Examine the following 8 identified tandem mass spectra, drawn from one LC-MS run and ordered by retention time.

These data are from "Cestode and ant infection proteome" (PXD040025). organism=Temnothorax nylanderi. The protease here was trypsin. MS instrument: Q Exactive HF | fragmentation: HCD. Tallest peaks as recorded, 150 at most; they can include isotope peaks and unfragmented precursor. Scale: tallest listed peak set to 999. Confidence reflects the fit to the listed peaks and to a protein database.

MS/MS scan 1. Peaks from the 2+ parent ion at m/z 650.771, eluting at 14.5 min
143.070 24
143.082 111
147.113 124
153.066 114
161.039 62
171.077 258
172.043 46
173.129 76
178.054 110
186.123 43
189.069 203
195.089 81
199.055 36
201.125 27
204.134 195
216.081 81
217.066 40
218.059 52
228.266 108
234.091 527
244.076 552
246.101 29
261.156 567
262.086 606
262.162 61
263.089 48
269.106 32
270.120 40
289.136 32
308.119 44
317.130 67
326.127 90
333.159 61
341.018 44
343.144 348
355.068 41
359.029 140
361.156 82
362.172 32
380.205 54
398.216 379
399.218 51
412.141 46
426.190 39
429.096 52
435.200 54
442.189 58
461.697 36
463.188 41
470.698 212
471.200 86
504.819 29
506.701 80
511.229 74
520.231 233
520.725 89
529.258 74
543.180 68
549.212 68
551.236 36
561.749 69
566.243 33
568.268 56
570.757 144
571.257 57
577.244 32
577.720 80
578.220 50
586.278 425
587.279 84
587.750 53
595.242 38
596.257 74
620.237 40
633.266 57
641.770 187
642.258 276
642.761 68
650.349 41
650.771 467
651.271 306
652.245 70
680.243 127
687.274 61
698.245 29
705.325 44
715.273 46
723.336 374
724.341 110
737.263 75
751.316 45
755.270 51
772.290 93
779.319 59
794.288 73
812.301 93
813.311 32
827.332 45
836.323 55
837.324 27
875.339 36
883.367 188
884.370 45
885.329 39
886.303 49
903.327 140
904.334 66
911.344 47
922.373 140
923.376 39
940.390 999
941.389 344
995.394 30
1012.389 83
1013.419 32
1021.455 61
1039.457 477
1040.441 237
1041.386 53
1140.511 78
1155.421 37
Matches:
1. C[+57.0215]TVGC[+57.0215]HGMHGGK | firm
Theoretical neutral mass: 1299.5271 Da | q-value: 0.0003 | Neutral mass: 1299.527 Da
Assignments: 147.113 y1, 173.129 internal-TV-CO, 186.123 y2-H2O, 189.069 internal-GM, 195.089 internal-HG, 201.125 internal-TV, 204.134 y2, 218.059 internal-GC[+57.0215], 234.091 a2, 244.076 b2-H2O, 261.156 y3, 262.086 b2, 262.162 y3+i, 263.089 b2+i, 269.106 internal-MH, 317.130 internal-VGC[+57.0215], 326.127 internal-HGM, 333.159 a3, 343.144 b3-H2O, 361.156 b3, 362.172 y7²⁺, 380.205 y4-H2O, 398.216 y4, 399.218 y4+i, 412.141 internal-GC[+57.0215]HG, 442.189 y8²⁺, 463.188 internal-HGMH, 470.698 y9²⁺, 471.200 y9²⁺+i, 520.231 y10²⁺, 529.258 y5, 549.212 b10²⁺, 561.749 y11-H2O²⁺, 570.757 y11²⁺, 571.257 y11²⁺+i, 577.720 b11²⁺, 578.220 b11²⁺+i, 586.278 y6, 587.279 y6+i, 641.770 parent-H2O²⁺, 642.258 parent-NH3²⁺, 642.761 parent-NH3²⁺+i, 650.771 parent²⁺, 651.271 parent²⁺+i, 687.274 a6, 715.273 b6, 723.336 y7, 724.341 y7+i, 772.290 b7, 875.339 a8, 883.367 y8, 884.370 y8+i, 903.327 b8, 904.334 b8+i, 940.390 y9, 941.389 y9+i, 1039.457 y10, 1140.511 y11

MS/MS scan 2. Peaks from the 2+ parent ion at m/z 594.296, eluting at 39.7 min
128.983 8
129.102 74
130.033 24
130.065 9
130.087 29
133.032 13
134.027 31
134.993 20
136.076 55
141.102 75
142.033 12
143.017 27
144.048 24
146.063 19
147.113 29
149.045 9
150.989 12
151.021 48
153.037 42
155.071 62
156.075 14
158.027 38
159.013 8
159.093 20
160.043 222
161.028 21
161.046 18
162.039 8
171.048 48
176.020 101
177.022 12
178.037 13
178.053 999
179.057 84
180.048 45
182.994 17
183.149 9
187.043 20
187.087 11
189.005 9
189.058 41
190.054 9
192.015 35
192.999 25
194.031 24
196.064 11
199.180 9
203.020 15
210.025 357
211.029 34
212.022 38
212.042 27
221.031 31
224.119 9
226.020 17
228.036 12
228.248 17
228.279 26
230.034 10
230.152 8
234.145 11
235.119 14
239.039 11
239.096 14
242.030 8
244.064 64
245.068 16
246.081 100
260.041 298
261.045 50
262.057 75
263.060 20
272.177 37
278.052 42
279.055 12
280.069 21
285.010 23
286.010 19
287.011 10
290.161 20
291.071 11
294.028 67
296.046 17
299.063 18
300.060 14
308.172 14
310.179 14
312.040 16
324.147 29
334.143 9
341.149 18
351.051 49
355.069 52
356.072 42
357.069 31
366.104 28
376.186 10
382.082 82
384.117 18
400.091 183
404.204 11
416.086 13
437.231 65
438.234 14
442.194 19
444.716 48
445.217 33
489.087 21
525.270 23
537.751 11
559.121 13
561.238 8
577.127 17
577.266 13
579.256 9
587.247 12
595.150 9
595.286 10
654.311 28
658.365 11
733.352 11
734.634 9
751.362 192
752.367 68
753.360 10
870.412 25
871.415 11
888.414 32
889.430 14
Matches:
1. IWHPENTYK | good
Theoretical neutral mass: 1186.5771 Da | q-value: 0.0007 | Neutral mass: 1186.577 Da
Assignments: 129.102 y1-H2O, 130.087 y1-NH3, 136.076 imm(Y), 147.113 y1, 159.093 imm(W), 272.177 a2, 310.179 y2, 376.186 y6²⁺, 437.231 b3, 438.234 b3+i, 444.716 y7²⁺, 445.217 y7²⁺+i, 525.270 y4, 537.751 y8²⁺, 654.311 y5, 733.352 y6-H2O, 751.362 y6, 752.367 y6+i, 870.412 y7-H2O, 871.415 y7-H2O+i, 888.414 y7

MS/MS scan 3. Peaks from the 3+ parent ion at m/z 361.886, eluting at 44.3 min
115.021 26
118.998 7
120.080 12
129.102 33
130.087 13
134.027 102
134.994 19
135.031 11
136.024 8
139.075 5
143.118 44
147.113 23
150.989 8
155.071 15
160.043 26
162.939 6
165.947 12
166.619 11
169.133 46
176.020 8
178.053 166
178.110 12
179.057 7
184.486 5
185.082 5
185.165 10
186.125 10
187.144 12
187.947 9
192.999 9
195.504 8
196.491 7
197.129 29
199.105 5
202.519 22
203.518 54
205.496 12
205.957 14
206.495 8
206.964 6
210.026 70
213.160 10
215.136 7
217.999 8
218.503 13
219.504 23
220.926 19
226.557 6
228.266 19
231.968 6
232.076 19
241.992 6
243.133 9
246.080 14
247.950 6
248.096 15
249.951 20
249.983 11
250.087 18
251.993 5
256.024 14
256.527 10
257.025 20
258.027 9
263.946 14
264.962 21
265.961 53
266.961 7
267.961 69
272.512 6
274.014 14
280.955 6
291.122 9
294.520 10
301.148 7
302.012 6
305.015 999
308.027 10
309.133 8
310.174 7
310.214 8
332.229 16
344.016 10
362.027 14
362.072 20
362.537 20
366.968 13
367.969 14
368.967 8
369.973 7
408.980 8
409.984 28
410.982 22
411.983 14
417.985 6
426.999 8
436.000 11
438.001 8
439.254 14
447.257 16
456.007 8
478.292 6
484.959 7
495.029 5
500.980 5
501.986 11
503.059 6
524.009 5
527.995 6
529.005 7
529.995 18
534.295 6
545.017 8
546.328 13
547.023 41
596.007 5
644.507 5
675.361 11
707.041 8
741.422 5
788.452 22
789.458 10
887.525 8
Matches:
1. VPVLEVDGKK | good
Theoretical neutral mass: 1082.6336 Da | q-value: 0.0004 | Neutral mass: 1082.636 Da
Assignments: 129.102 y1-H2O, 130.087 y1-NH3, 147.113 y1, 166.619 y3²⁺, 169.133 a2, 197.129 b2, 332.229 y3, 447.257 y4, 546.328 y5, 675.361 y6, 788.452 y7, 789.458 y7+i, 887.525 y8

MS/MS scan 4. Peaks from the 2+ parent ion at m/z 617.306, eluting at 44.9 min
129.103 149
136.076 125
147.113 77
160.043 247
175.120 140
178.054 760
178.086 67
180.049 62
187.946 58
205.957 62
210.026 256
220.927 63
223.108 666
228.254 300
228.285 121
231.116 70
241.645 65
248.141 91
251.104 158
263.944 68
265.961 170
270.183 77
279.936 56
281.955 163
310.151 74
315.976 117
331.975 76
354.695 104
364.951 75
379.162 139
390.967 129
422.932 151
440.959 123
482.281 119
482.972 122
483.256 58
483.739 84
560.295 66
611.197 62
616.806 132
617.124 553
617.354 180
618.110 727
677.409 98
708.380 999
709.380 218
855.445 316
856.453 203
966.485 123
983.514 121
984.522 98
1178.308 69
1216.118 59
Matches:
1. SYQFPEHVAR | firm
Theoretical neutral mass: 1232.5938 Da | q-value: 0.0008 | Neutral mass: 1232.597 Da
Assignments: 136.076 imm(Y), 175.120 y1, 223.108 a2, 251.104 b2, 354.695 y6²⁺, 379.162 b3, 482.281 y4, 483.256 y8-H2O²⁺, 483.739 y8-NH3²⁺, 708.380 y6, 709.380 y6+i, 855.445 y7, 856.453 y7+i, 966.485 y8-NH3, 983.514 y8, 984.522 y8+i

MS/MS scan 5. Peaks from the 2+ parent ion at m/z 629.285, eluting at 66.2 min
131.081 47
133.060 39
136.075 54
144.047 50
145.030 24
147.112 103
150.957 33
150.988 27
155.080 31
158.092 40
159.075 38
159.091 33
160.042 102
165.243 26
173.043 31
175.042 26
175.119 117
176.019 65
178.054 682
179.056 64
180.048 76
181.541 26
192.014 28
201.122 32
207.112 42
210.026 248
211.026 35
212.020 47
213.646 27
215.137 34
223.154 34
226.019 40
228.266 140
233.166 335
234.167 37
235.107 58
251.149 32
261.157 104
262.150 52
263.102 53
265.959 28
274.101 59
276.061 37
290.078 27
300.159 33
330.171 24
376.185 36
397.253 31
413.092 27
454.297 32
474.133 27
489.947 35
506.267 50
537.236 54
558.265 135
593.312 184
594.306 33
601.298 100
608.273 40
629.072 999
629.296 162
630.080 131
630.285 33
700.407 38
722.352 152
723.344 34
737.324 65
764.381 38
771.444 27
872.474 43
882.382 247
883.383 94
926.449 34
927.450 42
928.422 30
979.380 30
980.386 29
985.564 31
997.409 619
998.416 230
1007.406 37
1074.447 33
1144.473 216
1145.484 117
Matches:
1. IFDC[+57.0215]ESMISR | firm
Theoretical neutral mass: 1256.5529 Da | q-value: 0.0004 | Neutral mass: 1256.555 Da
Assignments: 158.092 y1-NH3, 175.119 y1, 233.166 a2, 234.167 a2+i, 261.157 b2, 262.150 y2, 376.185 b3, 506.267 y4, 593.312 y5, 722.352 y6, 882.382 y7, 883.383 y7+i, 979.380 y8-H2O, 980.386 y8-H2O+i, 997.409 y8, 998.416 y8+i, 1144.473 y9, 1145.484 y9+i

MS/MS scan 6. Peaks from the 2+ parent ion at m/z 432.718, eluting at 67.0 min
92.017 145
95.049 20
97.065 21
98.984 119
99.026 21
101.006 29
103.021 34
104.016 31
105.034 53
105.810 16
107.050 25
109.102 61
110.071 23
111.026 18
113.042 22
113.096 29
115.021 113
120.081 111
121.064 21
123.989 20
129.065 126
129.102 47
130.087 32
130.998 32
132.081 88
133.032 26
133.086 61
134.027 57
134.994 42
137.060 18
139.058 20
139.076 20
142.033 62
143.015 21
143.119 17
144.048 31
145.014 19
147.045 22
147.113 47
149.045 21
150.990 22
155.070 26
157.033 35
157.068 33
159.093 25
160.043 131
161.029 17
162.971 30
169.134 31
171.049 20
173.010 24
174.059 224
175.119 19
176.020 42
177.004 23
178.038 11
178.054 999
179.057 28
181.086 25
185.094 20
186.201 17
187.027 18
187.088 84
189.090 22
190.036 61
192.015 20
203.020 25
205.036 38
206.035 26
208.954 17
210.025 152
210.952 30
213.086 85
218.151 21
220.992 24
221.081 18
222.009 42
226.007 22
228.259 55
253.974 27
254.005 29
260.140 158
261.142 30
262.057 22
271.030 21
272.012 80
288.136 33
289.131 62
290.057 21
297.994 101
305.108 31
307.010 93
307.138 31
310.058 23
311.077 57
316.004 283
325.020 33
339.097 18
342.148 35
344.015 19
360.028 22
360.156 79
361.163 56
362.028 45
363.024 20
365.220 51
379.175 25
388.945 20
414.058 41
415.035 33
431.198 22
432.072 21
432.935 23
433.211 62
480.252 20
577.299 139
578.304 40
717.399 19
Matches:
1. TWPDFAK | good
Theoretical neutral mass: 863.4178 Da | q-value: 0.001 | Neutral mass: 863.421 Da
Assignments: 120.081 imm(F), 129.102 y1-H2O, 130.087 y1-NH3, 147.113 y1, 159.093 imm(W), 218.151 y2, 260.140 a2, 261.142 a2+i, 288.136 b2, 365.220 y3, 480.252 y4, 577.299 y5, 578.304 y5+i

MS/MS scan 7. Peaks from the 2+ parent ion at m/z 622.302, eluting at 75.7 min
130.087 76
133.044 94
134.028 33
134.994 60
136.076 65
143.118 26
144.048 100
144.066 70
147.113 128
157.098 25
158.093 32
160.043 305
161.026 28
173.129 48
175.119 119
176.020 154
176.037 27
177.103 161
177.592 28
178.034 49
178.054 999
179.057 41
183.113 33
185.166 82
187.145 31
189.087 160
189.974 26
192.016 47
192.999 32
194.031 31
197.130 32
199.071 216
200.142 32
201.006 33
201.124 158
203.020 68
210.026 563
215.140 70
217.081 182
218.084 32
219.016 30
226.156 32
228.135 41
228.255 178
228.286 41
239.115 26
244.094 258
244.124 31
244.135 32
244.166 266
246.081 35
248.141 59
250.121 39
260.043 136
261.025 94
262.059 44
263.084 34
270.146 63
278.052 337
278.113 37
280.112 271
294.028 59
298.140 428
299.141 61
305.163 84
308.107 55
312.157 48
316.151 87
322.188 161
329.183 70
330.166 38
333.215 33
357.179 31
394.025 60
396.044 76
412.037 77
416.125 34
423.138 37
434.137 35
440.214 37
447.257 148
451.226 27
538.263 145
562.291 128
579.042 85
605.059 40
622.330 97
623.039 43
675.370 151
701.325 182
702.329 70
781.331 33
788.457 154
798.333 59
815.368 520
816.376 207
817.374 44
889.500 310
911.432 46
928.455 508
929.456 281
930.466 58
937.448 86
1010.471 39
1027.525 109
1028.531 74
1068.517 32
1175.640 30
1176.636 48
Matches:
1. DTVLNYSEFR | firm
Theoretical neutral mass: 1242.5881 Da | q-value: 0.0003 | Neutral mass: 1242.589 Da
Assignments: 136.076 imm(Y), 158.093 y1-NH3, 175.119 y1, 189.087 a2, 199.071 b2-H2O, 217.081 b2, 218.084 b2+i, 298.140 b3-H2O, 299.141 b3-H2O+i, 305.163 y2-NH3, 316.151 b3, 322.188 y2, 451.226 y3, 538.263 y4, 701.325 y5, 702.329 y5+i, 815.368 y6, 816.376 y6+i, 817.374 y6+2i, 911.432 y7-NH3, 928.455 y7, 929.456 y7+i, 930.466 y7+2i, 1027.525 y8, 1028.531 y8+i

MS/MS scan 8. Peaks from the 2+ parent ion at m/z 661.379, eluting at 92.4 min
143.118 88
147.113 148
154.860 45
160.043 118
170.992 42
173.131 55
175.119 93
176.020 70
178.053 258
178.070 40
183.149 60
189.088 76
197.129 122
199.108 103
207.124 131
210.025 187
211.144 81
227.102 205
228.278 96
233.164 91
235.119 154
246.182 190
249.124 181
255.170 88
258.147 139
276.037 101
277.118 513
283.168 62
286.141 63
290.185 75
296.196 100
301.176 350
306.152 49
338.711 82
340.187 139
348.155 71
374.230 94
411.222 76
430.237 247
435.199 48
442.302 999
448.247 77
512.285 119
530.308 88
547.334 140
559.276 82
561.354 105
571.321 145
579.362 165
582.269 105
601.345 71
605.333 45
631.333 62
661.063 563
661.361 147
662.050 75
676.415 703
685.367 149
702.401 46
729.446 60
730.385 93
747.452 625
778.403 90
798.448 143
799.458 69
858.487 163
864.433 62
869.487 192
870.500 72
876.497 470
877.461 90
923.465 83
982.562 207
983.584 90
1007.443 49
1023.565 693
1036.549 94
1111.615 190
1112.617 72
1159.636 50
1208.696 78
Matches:
1. IPELAINPLGER | good
Theoretical neutral mass: 1320.7402 Da | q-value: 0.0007 | Neutral mass: 1320.743 Da
Assignments: 175.119 y1, 183.149 a2, 211.144 b2, 340.187 b3, 571.321 y5, 685.367 y6, 798.448 y7, 869.487 y8, 982.562 y9, 1111.615 y10, 1112.617 y10+i